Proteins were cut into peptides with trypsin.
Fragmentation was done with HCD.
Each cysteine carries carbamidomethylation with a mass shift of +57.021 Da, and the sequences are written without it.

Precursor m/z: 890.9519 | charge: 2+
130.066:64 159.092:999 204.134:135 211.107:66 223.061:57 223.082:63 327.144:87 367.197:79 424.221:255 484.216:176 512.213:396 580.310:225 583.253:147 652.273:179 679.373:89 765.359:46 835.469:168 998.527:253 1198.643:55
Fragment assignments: y2 = 204.134 | y3 = 367.197 | y4 = 424.221 | y6 = 580.310 | y7 = 679.373 | y9 = 835.469 | y10 = 998.527 | y12 = 1198.643 | b2 = 211.107 | b4 = 512.213 | b5 = 583.253 | b6-H2O = 652.273 | b7-H2O = 765.359 | a4 = 484.216 | imm. W = 159.092
Putative peptide: LN[-17.0265]DWASIYGVVGVGYGK (0.70)